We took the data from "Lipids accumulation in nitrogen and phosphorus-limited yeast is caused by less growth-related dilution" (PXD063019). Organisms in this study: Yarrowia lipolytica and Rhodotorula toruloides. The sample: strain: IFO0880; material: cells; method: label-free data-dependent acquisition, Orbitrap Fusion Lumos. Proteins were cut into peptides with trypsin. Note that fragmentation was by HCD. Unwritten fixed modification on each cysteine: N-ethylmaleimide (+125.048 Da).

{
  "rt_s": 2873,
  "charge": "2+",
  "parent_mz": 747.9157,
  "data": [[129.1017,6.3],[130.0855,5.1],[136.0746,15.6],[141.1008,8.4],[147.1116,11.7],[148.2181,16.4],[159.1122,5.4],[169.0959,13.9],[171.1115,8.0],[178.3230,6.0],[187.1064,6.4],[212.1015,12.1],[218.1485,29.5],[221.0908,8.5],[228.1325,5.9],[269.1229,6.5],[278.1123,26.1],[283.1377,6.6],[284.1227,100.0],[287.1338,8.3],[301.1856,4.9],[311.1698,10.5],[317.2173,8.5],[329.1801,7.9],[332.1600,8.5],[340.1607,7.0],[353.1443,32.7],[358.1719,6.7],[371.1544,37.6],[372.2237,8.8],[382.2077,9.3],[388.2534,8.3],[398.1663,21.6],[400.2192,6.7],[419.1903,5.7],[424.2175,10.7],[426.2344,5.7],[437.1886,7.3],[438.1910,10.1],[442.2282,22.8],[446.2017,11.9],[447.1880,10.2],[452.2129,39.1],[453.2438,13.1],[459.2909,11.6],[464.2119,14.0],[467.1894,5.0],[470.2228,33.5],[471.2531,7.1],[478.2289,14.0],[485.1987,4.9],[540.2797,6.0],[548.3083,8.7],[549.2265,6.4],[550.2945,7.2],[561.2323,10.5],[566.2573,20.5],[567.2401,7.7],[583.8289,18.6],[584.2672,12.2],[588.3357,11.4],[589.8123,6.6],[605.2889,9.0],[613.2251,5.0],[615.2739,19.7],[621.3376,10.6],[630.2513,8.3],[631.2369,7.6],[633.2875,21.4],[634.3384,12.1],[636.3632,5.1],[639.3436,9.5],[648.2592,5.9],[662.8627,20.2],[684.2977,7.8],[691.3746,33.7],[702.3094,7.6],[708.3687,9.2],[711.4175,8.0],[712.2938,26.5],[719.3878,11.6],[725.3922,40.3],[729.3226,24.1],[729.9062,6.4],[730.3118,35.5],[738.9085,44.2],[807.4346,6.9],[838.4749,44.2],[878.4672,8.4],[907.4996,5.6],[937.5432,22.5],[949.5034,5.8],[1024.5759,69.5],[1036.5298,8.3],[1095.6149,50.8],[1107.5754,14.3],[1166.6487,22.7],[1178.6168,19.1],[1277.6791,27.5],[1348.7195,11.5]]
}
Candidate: LGGTAASVLHEAAVAK
How sure: 0.99
Alternatives: nothing close
PTMs: none; Calculated monoisotopic mass: 1493.8202 Da; Share of listed intensity explained: 46%; Backbone bonds with an ion: 15 of 15; Neutral mass: 1493.817 Da; Order taken from the database: none
Peak identities:
129.1017 y1-18
130.0855 y1-17
147.1116 y1
159.1122 int SV-28
169.0959 int SV-18
171.1115 b2
187.1064 int SV
218.1485 y2
228.1325 b3
287.1338 int GGTA
301.1856 a4
311.1698 b4-18
317.2173 y3
329.1801 b4
372.2237 a5
382.2077 b5-18
388.2534 y4
400.2192 b5
453.2438 b6-18
459.2909 y5
471.2531 b6
540.2797 b7-18
548.3083 y11^2+
583.8289 y12^2+
588.3357 y6
589.8123 b13^2+
639.3436 b14^2+
662.8627 y14^2+
691.3746 y15^2+
708.3687 y7-17
725.3922 y7
738.9085 p-18^2+
838.4749 y8
907.4996 b10
937.5432 y9
1024.5759 y10
1036.5298 b11
1095.6149 y11
1107.5754 b12
1166.6487 y12
1178.6168 b13
1277.6791 b14
1348.7195 b15